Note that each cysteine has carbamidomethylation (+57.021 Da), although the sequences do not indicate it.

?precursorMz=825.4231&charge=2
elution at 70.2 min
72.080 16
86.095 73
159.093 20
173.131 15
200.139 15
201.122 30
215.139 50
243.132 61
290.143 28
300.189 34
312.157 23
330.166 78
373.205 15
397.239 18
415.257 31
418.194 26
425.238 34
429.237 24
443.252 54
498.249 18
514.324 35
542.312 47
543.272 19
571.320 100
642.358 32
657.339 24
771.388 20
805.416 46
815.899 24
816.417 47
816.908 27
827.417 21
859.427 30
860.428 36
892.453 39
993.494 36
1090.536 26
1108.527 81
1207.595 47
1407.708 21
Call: LESLVDTSYAPLADR (high, 99%)
PTMs: none | Monoisotopic mass: 1648.8308 Da | Mass error: +0.5 ppm | Intensity explained: 80% | Bond coverage: 10 of 14 | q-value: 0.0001 | Protein: Phenylacetate-CoA oxygenase subunit PaaI (paaC, I3RB87) | Organism: Haloferax mediterranei | Order not fixed by the main ion series: L1-E2, P11-A13, D14-R15
Marked peaks: 72.080 is immonium V, 86.095 is immonium L/I, 201.122 is internal SL, 215.139 is a2, 243.132 is b2, 290.143 is y2, 300.189 is internal SLV, 312.157 is b3-H2O, 330.166 is b3, 415.257 is a4, 425.238 is b4-H2O, 429.237 is internal ESLV, 443.252 is b4, 514.324 is a5, 542.312 is b5, 571.320 is y5, 642.358 is y6, 657.339 is b6, 805.416 is y7, 816.417 is precursor-H2O^2, 816.908 is precursor-NH3^2, 827.417 is b8-H2O, 892.453 is y8, 993.494 is y9, 1108.527 is y10, 1207.595 is y11, 1407.708 is y13

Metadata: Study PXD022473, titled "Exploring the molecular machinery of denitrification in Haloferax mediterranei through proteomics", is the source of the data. The sample was sourced from Haloferax mediterranei ATCC 33500. Proteolytic enzyme: trypsin. The fragments were produced by CID.